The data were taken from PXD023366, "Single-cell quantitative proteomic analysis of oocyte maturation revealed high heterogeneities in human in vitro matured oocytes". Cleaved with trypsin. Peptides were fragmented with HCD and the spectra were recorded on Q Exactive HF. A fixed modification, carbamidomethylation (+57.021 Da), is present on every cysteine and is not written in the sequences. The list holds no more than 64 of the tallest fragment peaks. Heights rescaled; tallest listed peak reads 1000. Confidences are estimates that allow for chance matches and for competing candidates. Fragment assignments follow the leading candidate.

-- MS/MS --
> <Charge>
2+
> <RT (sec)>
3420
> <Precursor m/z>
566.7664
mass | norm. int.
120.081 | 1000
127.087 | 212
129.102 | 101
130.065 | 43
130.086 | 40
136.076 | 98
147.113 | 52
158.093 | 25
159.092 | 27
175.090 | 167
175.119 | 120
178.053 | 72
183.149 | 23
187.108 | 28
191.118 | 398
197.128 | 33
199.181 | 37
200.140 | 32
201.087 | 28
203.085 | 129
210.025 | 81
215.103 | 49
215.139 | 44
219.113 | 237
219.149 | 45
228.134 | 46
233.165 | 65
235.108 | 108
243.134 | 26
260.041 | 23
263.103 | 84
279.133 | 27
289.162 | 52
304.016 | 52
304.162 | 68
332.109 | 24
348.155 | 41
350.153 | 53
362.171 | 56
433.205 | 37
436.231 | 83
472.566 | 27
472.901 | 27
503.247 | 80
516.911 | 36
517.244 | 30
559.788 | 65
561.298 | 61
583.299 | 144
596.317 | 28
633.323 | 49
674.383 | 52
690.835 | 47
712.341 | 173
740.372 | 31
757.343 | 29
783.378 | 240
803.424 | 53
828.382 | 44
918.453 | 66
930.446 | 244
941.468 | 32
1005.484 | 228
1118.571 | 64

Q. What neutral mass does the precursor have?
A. By the relation M = (m/z − 1.00728) × 2, M is 1131.518 Da.

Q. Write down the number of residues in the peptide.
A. Its length is 10 residues.

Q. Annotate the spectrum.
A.
mz,ion
120.081,imm. F
191.118,int(FA-CO)
930.446,y8
783.378,y7
219.113,int(FA)
712.341,y6
175.090,a2
583.299,y5
203.085,b2
175.119,y1
436.231,y4
350.153,b3
289.162,y3
348.155,int(FAE)
201.087,int(AE)
158.093,y1-NH3

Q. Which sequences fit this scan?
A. AMFAEFFGGR (firm, 99%)

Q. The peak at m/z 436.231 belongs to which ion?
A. The m/z 436.231 peak is y4, meaning the last 4 residues (FGGR), charge 1+.

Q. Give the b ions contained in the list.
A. b2 and b3.

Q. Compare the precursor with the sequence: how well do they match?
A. That is an error of +1.0 ppm, since the calculated m/z is 566.7659.